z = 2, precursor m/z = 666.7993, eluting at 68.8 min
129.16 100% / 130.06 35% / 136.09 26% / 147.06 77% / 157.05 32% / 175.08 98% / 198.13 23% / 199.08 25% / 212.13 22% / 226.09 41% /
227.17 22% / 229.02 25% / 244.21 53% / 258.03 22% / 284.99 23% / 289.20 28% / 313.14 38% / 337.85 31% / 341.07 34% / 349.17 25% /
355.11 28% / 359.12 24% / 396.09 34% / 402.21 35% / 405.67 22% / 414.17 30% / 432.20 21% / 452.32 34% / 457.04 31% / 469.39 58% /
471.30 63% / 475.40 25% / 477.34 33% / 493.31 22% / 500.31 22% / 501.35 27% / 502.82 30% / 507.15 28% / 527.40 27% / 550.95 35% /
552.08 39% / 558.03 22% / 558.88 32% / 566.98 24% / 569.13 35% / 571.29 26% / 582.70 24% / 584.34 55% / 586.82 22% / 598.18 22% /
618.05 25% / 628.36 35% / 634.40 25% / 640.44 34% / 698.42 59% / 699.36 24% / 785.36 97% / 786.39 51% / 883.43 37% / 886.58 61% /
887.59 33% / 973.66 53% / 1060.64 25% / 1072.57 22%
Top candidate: SSSSTSNLS[+79.9663]LNR, near certain, 99%
Chemical formula: C48H86N17O25P | Monoisotopic mass: 1331.5718 Da | Backbone bonds with an ion: 5 of 11 | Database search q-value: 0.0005 | Protein: Regulator of calcineurin 2 (RCN2, Q12044) | Location: 185-196 | Precursor neutral mass: 1331.584 Da | Order not shown by the fragments: S6-L8, N11-R12
What each peak is:
129.16 100% = none / 130.06 35% = none / 136.09 26% = none / 147.06 77% = a2 / 157.05 32% = b2-H2O or y1-H2O / 175.08 98% = y1 or b2 / 198.13 23% = none / 199.08 25% = none / 212.13 22% = none / 226.09 41% = none /
227.17 22% = none / 229.02 25% = none / 244.21 53% = none / 258.03 22% = none / 284.99 23% = none / 289.20 28% = y2 / 313.14 38% = none / 337.85 31% = none / 341.07 34% = none / 349.17 25% = b4 /
355.11 28% = none / 359.12 24% = none / 396.09 34% = none / 402.21 35% = y3 / 405.67 22% = none / 414.17 30% = none / 432.20 21% = b5-H2O / 452.32 34% = none / 457.04 31% = none / 469.39 58% = none /
471.30 63% = y4-H3PO4 / 475.40 25% = none / 477.34 33% = none / 493.31 22% = none / 500.31 22% = none / 501.35 27% = none / 502.82 30% = none / 507.15 28% = none / 527.40 27% = y9-H2O++ / 550.95 35% = none /
552.08 39% = none / 558.03 22% = none / 558.88 32% = none / 566.98 24% = none / 569.13 35% = y4 / 571.29 26% = none / 582.70 24% = none / 584.34 55% = y5-H3PO4 / 586.82 22% = none / 598.18 22% = none /
618.05 25% = prec-H3PO4++ / 628.36 35% = none / 634.40 25% = none / 640.44 34% = none / 698.42 59% = y6-H3PO4 / 699.36 24% = y6-H3PO4 isotope / 785.36 97% = y7-H3PO4 / 786.39 51% = y7-H3PO4 isotope / 883.43 37% = y7 / 886.58 61% = none /
887.59 33% = none / 973.66 53% = none / 1060.64 25% = y10-H3PO4 or b11-H3PO4 / 1072.57 22% = none

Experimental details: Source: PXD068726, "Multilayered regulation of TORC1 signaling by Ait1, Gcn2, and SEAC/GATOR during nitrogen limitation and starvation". The sample was obtained from Saccharomyces cerevisiae. Protease used: trypsin. Analysis was carried out on Orbitrap Fusion Lumos. Low-resolution MS/MS; allow 0.5 m/z on fragment masses.